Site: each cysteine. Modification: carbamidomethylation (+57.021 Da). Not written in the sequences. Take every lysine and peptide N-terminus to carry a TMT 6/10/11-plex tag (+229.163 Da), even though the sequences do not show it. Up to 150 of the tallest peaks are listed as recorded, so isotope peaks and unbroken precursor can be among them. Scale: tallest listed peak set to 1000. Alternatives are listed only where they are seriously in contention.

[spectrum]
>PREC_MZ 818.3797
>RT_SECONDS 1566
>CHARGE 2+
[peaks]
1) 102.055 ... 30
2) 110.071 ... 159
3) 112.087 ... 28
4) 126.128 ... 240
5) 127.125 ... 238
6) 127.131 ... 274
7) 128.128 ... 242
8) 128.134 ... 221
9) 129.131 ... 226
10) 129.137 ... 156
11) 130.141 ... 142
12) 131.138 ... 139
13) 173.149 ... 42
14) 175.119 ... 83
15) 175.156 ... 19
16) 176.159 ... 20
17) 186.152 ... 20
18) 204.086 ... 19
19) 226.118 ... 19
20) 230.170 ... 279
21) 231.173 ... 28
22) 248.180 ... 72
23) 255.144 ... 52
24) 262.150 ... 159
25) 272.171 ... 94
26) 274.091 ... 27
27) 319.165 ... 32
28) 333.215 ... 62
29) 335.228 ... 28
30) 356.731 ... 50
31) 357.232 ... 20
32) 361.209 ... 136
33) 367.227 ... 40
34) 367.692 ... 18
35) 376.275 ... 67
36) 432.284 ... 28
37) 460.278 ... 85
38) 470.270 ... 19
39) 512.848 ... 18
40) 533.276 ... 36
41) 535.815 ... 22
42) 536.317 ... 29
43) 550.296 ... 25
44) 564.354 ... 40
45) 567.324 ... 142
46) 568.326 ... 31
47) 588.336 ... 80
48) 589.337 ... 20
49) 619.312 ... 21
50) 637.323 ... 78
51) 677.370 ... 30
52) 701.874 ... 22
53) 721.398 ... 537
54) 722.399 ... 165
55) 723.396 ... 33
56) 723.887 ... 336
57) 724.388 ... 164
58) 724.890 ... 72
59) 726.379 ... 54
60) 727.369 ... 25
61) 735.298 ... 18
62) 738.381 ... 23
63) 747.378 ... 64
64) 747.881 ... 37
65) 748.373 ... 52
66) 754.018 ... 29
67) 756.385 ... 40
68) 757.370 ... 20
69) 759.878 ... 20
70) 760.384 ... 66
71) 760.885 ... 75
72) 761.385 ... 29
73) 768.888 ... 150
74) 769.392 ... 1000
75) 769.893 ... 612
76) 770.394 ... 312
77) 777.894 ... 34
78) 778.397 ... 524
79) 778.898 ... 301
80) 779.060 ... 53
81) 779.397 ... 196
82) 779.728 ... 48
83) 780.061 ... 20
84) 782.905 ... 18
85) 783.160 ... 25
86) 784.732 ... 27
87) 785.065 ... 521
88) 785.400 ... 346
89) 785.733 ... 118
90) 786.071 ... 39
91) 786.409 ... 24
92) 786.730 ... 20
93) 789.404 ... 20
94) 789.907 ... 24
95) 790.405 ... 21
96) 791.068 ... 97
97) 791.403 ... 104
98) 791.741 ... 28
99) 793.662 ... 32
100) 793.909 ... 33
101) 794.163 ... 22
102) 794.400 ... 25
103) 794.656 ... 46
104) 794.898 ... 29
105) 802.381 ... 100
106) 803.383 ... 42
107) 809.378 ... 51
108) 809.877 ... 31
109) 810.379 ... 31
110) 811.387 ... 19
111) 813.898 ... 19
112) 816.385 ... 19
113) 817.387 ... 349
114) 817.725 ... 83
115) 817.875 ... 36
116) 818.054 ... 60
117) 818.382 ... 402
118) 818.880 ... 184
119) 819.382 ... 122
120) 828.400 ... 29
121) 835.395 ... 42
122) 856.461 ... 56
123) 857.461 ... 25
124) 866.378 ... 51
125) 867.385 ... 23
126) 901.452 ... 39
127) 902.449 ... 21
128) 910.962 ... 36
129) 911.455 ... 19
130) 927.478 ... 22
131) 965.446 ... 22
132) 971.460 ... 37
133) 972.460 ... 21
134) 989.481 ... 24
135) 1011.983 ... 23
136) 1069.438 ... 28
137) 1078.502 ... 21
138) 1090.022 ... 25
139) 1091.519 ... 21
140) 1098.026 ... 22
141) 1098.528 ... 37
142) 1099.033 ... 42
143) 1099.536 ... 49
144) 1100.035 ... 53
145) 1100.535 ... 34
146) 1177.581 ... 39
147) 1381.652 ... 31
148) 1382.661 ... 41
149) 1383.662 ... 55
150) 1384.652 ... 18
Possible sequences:
1) MVQCS[Phospho]PGPPTPR, probability 99%
Modifications: phosphorylation on S5; Chemical formula: C63[13C]4H112N18[15N]O22PS2; Precursor mass error: -3.9 ppm; Share of listed intensity explained: 50%; Bonds covered: 8 of 11; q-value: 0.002; Protein: Ataxin-2 isoform X1 (atxn2, A0A8M3B2P4); Position in protein: 314-325; Measured neutral mass: 1634.745 Da
Matched peaks: precursor-H3PO4++ (769.392), precursor-H3PO4++ isotope (769.893), y7 (721.398), precursor++ (818.382), precursor-H3PO4++ 2nd isotope (770.394), tag ion (230.170), tag reporter (127.131), tag reporter (128.128), tag reporter (126.128), tag reporter (127.125), tag reporter (129.131), tag reporter (128.134), precursor++ isotope (818.880), y7 isotope (722.399), tag reporter (129.137), tag reporter (130.141), y5 (567.324), tag reporter (131.138), b1 (361.209), precursor++ 2nd isotope (819.382), y2 (272.171), b2 (460.278), y1 (175.119), b3 (588.336), a1 (333.215), y2-NH3 (255.144), precursor-H2O++ (809.378), y11-H3PO4 (1177.581), b7-H3PO4 (971.460), y7 2nd isotope (723.396), y5 isotope (568.326), precursor-H2O++ 2nd isotope (810.379), precursor-H2O++ isotope (809.877), b7 (1069.438), a2 (432.284), R-NH3 immonium (112.087), tag ion isotope (231.173), y5-NH3 (550.296), y10-H3PO4 (1078.502), b7-H3PO4 isotope (972.460), b3 isotope (589.337), y4 (470.270)

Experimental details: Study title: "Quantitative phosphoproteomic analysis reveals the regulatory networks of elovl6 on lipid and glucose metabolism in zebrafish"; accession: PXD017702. This one is from Danio rerio. Experimental condition: material: liver; extract: IMAC phosphopeptide enrichment; tmt mix: wild type and elovl6 knockout livers. The sample was digested using trypsin. Spectra were acquired by HCD fragmentation; the instrument was Q Exactive Plus.